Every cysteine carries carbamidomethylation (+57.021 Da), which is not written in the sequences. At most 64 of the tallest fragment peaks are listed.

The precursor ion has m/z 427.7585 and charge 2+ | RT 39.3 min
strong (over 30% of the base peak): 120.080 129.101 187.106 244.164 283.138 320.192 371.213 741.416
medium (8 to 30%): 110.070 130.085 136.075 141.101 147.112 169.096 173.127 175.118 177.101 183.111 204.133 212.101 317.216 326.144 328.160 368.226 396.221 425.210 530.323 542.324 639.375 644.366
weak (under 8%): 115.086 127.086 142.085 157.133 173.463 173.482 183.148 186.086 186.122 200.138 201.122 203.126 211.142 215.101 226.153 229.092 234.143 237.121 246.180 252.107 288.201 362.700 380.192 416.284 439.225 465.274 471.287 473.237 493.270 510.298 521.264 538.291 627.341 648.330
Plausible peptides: {"LPNNVLGK": "99%"}
Modified residues: none
Calculated mass: 853.5022 Da
Bonds covered: 7 of 7
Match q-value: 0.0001
Neutral mass: 853.502 Da
Labelled peaks: y1-H2O at 129.101; y1-NH3 at 130.085; y1 at 147.112; a2 at 183.148; y2-H2O at 186.122; y2-NH3 at 187.106; y2 at 204.133; b2 at 211.142; y3 at 317.216; int. PNN at 326.144; int. NNV at 328.160; y7-NH3++ at 362.700; y7++ at 371.213; y4 at 416.284; int. PNNV at 425.210; b4 at 439.225; a5 at 510.298; b5-NH3 at 521.264; y5 at 530.323; b5 at 538.291; y6-NH3 at 627.341; y6 at 644.366; y7 at 741.416

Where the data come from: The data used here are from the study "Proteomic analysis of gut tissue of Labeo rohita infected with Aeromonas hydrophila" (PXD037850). Species: Labeo rohita. Sample conditions: material: intestine tissue; treatment: vehicle (PBS injection); time: 48 hours post infection. For digestion, trypsin was used. Fragment spectra were generated by HCD and measured on Orbitrap Fusion.